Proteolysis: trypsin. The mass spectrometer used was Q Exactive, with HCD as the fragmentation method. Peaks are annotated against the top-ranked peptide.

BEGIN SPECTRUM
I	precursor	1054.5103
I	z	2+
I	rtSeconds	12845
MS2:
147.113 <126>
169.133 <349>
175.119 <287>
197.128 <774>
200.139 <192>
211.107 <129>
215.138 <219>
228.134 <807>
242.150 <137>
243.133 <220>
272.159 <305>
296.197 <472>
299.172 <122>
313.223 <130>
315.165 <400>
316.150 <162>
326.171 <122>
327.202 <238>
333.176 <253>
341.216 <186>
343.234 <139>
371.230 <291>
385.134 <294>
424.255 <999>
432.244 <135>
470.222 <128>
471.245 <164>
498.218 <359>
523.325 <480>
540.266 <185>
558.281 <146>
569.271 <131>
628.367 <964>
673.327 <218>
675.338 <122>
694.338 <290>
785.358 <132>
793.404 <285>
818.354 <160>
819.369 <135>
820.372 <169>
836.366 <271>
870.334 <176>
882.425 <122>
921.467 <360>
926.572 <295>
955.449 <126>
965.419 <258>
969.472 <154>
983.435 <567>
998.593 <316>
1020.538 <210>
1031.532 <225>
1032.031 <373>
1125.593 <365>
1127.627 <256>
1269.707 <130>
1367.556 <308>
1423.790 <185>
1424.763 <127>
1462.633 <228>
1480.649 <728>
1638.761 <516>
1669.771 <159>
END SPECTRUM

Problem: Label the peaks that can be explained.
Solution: y3 = 333.176, y4 = 432.244, y6 = 628.367, b2 = 243.133, b4 = 471.245, b5 = 558.281, b7 = 836.366, b8 = 983.435, b12 = 1367.556, b13 = 1480.649, y3-H2O = 315.165, y3-NH3 = 316.150, b5-H2O = 540.266, b7-H2O = 818.354, b8-H2O = 965.419, b13-H2O = 1462.633, a2 = 215.138, internal PVV = 296.197, internal DIP = 326.171, internal VVQ = 327.202, internal PGDD = 385.134, internal PVVQ = 424.255, internal PGDDI = 498.218, internal PVVQV = 523.325

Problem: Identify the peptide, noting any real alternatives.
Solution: ELLDSYDFPGDDIPVVQVS
How sure: 0.99

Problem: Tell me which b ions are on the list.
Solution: b2, b4, b5, b7, b8, b12 and b13.

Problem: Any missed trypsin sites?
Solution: No site was missed.

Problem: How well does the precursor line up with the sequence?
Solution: By calculation the m/z is 1054.5071, which means an error of +3.0 ppm.

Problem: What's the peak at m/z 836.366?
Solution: The ion b7 gives the peak at m/z 836.366; it corresponds to the first 7 residues (ELLDSYD), charge 1+.